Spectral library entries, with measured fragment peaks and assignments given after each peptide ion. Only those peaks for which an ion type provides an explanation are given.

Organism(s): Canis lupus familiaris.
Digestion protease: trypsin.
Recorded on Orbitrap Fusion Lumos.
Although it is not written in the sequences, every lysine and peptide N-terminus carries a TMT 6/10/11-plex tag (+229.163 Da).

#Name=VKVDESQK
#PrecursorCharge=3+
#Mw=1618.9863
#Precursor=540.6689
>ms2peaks
mz:230.1700 ab:100 "cleaved tag"
mz:900.5927 ab:98 "b4"
mz:720.4107 ab:45 "y4"
mz:376.2759 ab:35 "y1"
mz:591.3679 ab:26 "y3"
mz:686.4966 ab:23 "b2"
mz:835.4370 ab:21 "y5"
mz:301.2438 ab:20 "a1"
mz:934.5057 ab:16 "y6"
mz:1291.7657 ab:16 "y7"
mz:1029.6329 ab:15 "b5"
mz:817.4329 ab:12 "y5-H2O"
mz:504.3351 ab:12 "y2"
mz:1244.7290 ab:9 "b7"
mz:1216.7297 ab:7 "a7"
mz:1001.6398 ab:7 "a5"
mz:1116.6725 ab:6 "b6"
mz:702.3929 ab:6 "y4-H2O"
Confidence in the match: confident, 99%

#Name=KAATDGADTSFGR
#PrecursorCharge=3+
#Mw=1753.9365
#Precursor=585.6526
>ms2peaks
mz:230.1700 ab:100 "cleaved tag"
mz:945.5767 ab:96 "b5"
mz:567.2892 ab:80 "y5"
mz:1188.6639 ab:75 "b8"
mz:810.3762 ab:50 "y8"
mz:175.1187 ab:33 "y1"
mz:329.7365 ab:29 "b2^2+"
mz:688.8772 ab:26 "b10^2+"
mz:925.4014 ab:23 "y9"
mz:120.0807 ab:21 "F immonium"
mz:579.6509 ab:20 "prec-H2O^3+"
mz:636.3508 ab:18 "b9-H2O^2+"
mz:682.3161 ab:16 "y6"
mz:415.7818 ab:16 "b4^2+"
Confidence in the match: confident, 99%